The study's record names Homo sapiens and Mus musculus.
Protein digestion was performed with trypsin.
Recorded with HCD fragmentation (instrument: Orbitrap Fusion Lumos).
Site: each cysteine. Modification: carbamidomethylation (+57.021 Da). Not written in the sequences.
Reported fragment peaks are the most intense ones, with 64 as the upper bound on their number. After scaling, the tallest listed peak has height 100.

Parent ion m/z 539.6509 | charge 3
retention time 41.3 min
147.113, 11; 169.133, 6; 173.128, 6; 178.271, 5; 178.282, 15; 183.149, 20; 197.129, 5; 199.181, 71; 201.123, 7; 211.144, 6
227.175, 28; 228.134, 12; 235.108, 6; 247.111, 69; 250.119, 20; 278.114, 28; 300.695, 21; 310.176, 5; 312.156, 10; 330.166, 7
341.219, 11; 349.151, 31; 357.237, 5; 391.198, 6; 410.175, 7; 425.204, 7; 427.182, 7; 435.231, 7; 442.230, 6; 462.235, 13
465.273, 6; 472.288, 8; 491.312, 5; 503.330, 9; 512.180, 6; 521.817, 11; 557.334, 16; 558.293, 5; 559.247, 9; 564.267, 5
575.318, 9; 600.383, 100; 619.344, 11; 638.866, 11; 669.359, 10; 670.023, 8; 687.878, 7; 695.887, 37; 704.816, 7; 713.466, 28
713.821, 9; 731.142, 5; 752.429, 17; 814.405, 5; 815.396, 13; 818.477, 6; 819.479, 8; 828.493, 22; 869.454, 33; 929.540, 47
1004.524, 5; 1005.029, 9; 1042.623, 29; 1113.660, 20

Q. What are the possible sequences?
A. {"ILNYALTDIPSLRK": "99%"}

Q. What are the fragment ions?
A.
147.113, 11 y1; 169.133, 6 ?; 173.128, 6 internal SL-CO; 178.271, 5 ?; 178.282, 15 ?; 183.149, 20 internal IP-CO; 197.129, 5 ?; 199.181, 71 a2; 201.123, 7 internal SL; 211.144, 6 internal IP
227.175, 28 b2; 228.134, 12 internal LN; 235.108, 6 internal YA; 247.111, 69 ?; 250.119, 20 internal NY-CO; 278.114, 28 internal NY; 300.695, 21 y5^2; 310.176, 5 ?; 312.156, 10 internal LTD-H2O; 330.166, 7 internal LTD
341.219, 11 b3; 349.151, 31 internal NYA; 357.237, 5 y6^2; 391.198, 6 internal LNY; 410.175, 7 ?; 425.204, 7 ?; 427.182, 7 ?; 435.231, 7 ?; 442.230, 6 ?; 462.235, 13 internal LNYA
465.273, 6 y8^2; 472.288, 8 ?; 491.312, 5 ?; 503.330, 9 y4; 512.180, 6 ?; 521.817, 11 y9^2; 557.334, 16 y10^2; 558.293, 5 b5-NH3; 559.247, 9 ?; 564.267, 5 ?
575.318, 9 b5; 600.383, 100 y5; 619.344, 11 ?; 638.866, 11 y11^2; 669.359, 10 ?; 670.023, 8 ?; 687.878, 7 ?; 695.887, 37 y12^2; 704.816, 7 ?; 713.466, 28 y6
713.821, 9 ?; 731.142, 5 ?; 752.429, 17 y13^2; 814.405, 5 ?; 815.396, 13 ?; 818.477, 6 ?; 819.479, 8 ?; 828.493, 22 y7; 869.454, 33 ?; 929.540, 47 y8
1004.524, 5 ?; 1005.029, 9 ?; 1042.623, 29 y9; 1113.660, 20 y10